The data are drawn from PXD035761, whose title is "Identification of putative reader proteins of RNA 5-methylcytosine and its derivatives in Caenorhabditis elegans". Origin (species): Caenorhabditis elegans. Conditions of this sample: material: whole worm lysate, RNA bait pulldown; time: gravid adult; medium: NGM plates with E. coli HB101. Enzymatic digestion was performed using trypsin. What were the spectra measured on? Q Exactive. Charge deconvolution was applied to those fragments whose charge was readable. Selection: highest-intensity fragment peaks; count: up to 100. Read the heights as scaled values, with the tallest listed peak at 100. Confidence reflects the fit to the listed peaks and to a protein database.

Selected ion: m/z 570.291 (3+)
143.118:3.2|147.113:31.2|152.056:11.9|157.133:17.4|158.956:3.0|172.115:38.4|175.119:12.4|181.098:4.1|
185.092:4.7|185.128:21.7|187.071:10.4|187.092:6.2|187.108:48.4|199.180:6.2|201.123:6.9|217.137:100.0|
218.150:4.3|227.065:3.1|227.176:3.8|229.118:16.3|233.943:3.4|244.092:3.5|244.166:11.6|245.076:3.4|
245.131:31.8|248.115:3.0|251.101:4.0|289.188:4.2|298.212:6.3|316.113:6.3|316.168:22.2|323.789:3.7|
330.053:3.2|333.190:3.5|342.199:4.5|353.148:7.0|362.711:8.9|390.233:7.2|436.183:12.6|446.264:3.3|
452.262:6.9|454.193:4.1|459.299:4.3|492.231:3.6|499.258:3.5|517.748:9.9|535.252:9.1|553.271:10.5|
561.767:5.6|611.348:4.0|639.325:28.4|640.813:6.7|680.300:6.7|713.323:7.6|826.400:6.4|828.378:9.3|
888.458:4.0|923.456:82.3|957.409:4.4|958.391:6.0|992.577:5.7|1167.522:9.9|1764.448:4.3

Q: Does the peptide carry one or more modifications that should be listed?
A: No, none to report.

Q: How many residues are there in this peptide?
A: Length: 16 residues.

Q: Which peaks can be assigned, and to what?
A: 147.113 -> y1+, 157.133 -> internal-LA-CO, 185.092 -> internal-PS, 185.128 -> internal-LA, 187.071 -> internal-GE, 199.180 -> internal-LI-CO, 201.123 -> internal-ID-CO, 217.137 -> a2+, 227.065 -> internal-DE-H2O, 227.176 -> internal-LI, 229.118 -> internal-ID, 244.166 -> y2+, 245.076 -> internal-DE, 245.131 -> b2+, 298.212 -> internal-LAL, 316.168 -> b3+, 342.199 -> internal-LID, 452.262 -> y4+, 517.748 -> y10-H2O++, 640.813 -> y12++, 826.400 -> y8+, 923.456 -> y9+, 1167.522 -> y11+

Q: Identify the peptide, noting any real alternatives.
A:
  MLALIDEPSTGEHAPK [firm]

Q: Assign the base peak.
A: m/z 217.137 corresponds to a2+, i.e. the first 2 residues (ML), charge 1+, minus CO.

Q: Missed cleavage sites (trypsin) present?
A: Count: 0.

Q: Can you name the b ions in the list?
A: b2 and b3.